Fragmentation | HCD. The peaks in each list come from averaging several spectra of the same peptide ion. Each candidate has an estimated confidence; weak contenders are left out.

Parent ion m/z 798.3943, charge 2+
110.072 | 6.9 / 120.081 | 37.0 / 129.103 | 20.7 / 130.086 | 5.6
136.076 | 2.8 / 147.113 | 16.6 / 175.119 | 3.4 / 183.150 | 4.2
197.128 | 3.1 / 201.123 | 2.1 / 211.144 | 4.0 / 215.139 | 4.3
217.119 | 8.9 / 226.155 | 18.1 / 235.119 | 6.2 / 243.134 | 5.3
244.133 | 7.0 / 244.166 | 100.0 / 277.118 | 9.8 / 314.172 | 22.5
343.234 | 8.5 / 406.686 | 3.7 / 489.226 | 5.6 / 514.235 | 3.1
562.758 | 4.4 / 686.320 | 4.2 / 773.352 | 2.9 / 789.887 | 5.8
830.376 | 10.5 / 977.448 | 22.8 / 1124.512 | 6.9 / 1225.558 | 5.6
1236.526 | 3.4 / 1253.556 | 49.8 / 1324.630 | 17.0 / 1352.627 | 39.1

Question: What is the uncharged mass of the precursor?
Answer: (m/z − 1.00728) × 2 = 1594.774 Da.

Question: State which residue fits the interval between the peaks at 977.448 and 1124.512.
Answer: Gap of 147.064 observed, consistent with residue mass 147.068 for phenylalanine (F).

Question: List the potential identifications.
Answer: RNGGEATSGFFEVPK
Confidence in the match: 0.99
Next best: none close

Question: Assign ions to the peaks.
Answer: y1 (147.113), y2 (244.166), y3 (343.234), b5 (514.235), b7 (686.320), b8 (773.352), b9 (830.376), b10 (977.448), b10²⁺ (489.226), b11 (1124.512), b11²⁺ (562.758), b12 (1253.556), b13 (1352.627), y1-H2O (129.103), y1-NH3 (130.086), y2-H2O (226.155), b9-H2O²⁺ (406.686), b12-NH3 (1236.526), a12 (1225.558), a13 (1324.630), precursor-NH3²⁺ (789.887), VP internal (197.128), FE internal (277.118), imm(F) (120.081)

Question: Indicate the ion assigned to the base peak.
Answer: The m/z 244.166 peak is y2, meaning the last 2 residues (PK), charge 1+.

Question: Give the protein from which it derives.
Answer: Signal peptidase I (lepB, P00803), residues 200 to 214.

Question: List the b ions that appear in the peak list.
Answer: b5, b7, b8, b9, b10, b11, b12 and b13.

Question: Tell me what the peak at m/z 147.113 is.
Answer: The identity of the m/z 147.113 peak is y1: the last residue (K), charge 1+.